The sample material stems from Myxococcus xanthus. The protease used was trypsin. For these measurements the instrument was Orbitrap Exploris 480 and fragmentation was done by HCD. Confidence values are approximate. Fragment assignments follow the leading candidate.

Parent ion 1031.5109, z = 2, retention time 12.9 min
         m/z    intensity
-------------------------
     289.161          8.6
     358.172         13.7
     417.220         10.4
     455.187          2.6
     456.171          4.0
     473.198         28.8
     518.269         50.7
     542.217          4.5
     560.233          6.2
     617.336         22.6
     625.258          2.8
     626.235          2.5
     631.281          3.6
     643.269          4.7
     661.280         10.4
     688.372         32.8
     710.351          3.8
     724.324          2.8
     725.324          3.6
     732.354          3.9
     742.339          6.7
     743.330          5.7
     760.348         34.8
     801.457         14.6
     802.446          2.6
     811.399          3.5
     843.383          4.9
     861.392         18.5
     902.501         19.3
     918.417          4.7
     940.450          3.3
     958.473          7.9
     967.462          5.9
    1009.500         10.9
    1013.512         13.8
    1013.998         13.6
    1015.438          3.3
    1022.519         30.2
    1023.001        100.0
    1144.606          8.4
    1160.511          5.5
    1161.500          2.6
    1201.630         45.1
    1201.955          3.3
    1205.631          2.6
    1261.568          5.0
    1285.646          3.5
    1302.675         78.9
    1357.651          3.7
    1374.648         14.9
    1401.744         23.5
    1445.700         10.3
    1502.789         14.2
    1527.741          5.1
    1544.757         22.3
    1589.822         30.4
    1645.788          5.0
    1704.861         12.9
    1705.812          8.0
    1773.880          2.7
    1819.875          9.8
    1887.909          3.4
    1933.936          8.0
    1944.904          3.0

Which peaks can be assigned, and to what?
289.161 y2
417.220 y3
518.269 y4
617.336 y5
688.372 y6
801.457 y7
902.501 y8
1144.606 y10
1201.630 y11
1302.675 y12
1401.744 y13
1502.789 y14
1589.822 y15
1704.861 y16
1819.875 y17
1933.936 y18
967.462 y18++
358.172 b3
473.198 b4
560.233 b5
661.280 b6
760.348 b7
861.392 b8
918.417 b9
1160.511 b11
1261.568 b12
631.281 b12++
1374.648 b13
1445.700 b14
1544.757 b15
1645.788 b16
1773.880 b17
1887.909 b18
1285.646 y12-NH3
455.187 b4-H2O
456.171 b4-NH3
542.217 b5-H2O
643.269 b6-H2O
742.339 b7-H2O
743.330 b7-NH3
843.383 b8-H2O
1015.438 b10-NH3
1527.741 b15-NH3
732.354 a7
1022.519 precursor-H2O++
1023.001 precursor-NH3++

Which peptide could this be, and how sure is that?
KNDDSTVTGNQTLAVTQNR [99%]